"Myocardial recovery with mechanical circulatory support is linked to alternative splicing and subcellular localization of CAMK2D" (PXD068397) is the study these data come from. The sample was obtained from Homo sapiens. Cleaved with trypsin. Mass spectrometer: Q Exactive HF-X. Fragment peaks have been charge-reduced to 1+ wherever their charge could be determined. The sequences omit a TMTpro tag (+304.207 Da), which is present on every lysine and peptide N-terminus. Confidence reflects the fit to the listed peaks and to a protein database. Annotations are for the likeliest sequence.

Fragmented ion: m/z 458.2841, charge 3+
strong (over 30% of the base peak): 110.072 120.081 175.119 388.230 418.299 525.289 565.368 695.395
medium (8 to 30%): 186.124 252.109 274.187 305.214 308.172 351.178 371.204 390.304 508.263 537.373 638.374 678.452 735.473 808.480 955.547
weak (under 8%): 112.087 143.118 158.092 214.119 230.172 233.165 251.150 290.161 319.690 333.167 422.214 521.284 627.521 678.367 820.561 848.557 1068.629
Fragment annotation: 175.119 = y(1); 274.187 = y(2); 388.230 = y(3); 525.289 = y(4); 638.374 = y(5); 319.690 = y(5)^2; 695.395 = y(6); 808.480 = y(7); 955.547 = y(8); 418.299 = b(1); 565.368 = b(2); 678.452 = b(3); 735.473 = b(4); 848.557 = b(5); 158.092 = y(1)-17; 371.204 = y(3)-17; 508.263 = y(4)-17; 678.367 = y(6)-17; 390.304 = a(1); 537.373 = a(2); 820.561 = a(5); 186.124 = int. NV-28; 214.119 = int. NV; 251.150 = int. LH; 252.109 = int. HN; 308.172 = int. GLH; 351.178 = int. HNV; 422.214 = int. GLHN; 110.072 = immonium H; 112.087 = immonium R-17; 120.081 = immonium F; 305.214 = tag ion
Call: LFLGLHNVR (0.99)
Mods: only the fixed ones | Elemental formula: C58[13C]7H106N16[15N]2O14 | Calculated monoisotopic mass: 1371.8311 Da | Error: -0.5 ppm | Matched intensity: 96% | Backbone bonds with an ion: 8 of 8 | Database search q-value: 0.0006 | Source protein: Aspartate--tRNA ligase, cytoplasmic (DARS1, P14868) | Precursor neutral mass: 1371.830 Da | Stretches of unproven order: none